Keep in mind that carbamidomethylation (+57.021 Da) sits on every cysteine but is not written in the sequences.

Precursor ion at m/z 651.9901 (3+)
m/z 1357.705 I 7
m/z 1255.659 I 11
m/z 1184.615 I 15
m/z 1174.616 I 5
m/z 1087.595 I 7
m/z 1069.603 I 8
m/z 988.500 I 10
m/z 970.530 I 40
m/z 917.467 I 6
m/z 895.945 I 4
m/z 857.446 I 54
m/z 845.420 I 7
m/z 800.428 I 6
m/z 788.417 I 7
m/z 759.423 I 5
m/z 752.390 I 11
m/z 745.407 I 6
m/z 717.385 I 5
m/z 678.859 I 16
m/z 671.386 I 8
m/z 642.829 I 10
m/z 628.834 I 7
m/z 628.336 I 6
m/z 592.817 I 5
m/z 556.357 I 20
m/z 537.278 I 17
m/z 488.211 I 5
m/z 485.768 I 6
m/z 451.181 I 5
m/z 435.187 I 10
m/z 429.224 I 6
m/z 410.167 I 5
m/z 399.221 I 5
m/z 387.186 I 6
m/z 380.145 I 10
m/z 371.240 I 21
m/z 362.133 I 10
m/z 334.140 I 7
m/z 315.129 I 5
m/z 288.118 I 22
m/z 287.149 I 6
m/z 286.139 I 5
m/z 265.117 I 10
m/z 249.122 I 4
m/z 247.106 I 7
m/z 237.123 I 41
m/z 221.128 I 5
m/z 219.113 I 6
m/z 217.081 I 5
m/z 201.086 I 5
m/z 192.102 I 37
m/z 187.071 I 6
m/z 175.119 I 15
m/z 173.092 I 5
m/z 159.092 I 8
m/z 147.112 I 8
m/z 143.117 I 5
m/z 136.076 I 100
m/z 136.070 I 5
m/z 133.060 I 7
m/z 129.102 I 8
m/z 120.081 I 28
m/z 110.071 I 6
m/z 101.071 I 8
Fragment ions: 175.119 -> y1; 371.240 -> y3; 556.357 -> y5; 671.386 -> y6; 800.428 -> y7; 857.446 -> y8; 429.224 -> y8++; 970.530 -> y9; 485.768 -> y9++; 1069.603 -> y10; 1184.615 -> y11; 592.817 -> y11++; 1255.659 -> y12; 628.336 -> y12++; 678.859 -> y13++; 752.390 -> y14++; 845.420 -> y16++; 895.945 -> y17++; 265.117 -> b2; 380.145 -> b3; 451.181 -> b4; 247.106 -> b2-H2O; 362.133 -> b3-H2O; 237.123 -> a2; 173.092 -> int(TA); 187.071 -> int(DA); 217.081 -> int(TD); 219.113 -> int(AF); 221.128 -> int(FT-CO); 249.122 -> int(FT); 286.139 -> int(ADV); 288.118 -> int(TDA); 334.140 -> int(DAF); 387.186 -> int(TADV); 399.221 -> int(ADVL); 435.187 -> int(TDAF); 120.081 -> imm. F; 136.076 -> imm. Y; 628.834 -> y12++ isotope
Potential peptides: {"YTDAFTADVLGEDGKPVR": "secure"}
PTMs: none | Formula: C86H132N22O30 | Calculated mass: 1952.9480 Da | Share of listed intensity explained: 74% | Cleavages seen: 15 of 17 | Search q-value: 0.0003 | Protein match: Proline--tRNA ligase (proS, P9WFT9) | Species: Mycobacterium tuberculosis | Observed mass: 1952.948 Da

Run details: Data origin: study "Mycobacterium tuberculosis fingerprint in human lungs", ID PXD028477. The study's record names Homo sapiens and Mycobacterium tuberculosis H37Rv. Sample conditions: material: exhaled breath condensate; extract: total protein, trypsin digest. Cleavage enzyme: trypsin. Which instrument? Q Exactive HF-X.